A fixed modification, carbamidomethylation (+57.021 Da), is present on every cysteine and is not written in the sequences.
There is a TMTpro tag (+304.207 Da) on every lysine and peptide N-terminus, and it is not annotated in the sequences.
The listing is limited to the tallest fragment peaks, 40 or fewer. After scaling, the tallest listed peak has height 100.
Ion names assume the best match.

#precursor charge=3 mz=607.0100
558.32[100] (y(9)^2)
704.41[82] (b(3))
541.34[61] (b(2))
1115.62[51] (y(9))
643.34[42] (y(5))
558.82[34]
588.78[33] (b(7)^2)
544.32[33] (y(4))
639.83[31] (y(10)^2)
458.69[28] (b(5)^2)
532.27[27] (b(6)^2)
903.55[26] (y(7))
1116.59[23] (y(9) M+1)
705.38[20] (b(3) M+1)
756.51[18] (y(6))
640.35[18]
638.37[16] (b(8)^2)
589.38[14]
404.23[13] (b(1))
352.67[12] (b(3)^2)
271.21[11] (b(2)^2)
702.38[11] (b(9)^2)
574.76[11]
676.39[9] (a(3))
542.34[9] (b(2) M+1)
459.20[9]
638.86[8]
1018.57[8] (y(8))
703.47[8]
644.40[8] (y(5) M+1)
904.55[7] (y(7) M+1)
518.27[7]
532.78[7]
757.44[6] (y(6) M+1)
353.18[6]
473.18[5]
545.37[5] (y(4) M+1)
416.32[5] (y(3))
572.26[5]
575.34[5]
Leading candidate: VHYPDFLVQIQR
Posterior probability: 99%
Modifications: only the fixed ones | Bond coverage: 9 of 11 | Measured neutral mass: 1818.008 Da

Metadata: Organism(s): Macaca mulatta. Adult male rhesus macaques consumed daily THC edibles with stepwise dose increases, then stopped THC; each animal served as its own control. Seminal fluid was sampled before THC, at moderate and heavy THC doses, and after discontinuation, and compared by TMT quantitative proteomics. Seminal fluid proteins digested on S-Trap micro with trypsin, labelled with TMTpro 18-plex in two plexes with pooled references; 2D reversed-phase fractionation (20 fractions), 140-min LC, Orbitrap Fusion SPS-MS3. Sample details: run type: fraction series; material: seminal fluid; mixed conditions: pre-THC, moderate THC, heavy THC and post-discontinuation samples plus pooled reference. Proteolytic enzyme: trypsin. These spectra were measured on Orbitrap Fusion. The fragment scans are low resolution (about ±0.5 m/z).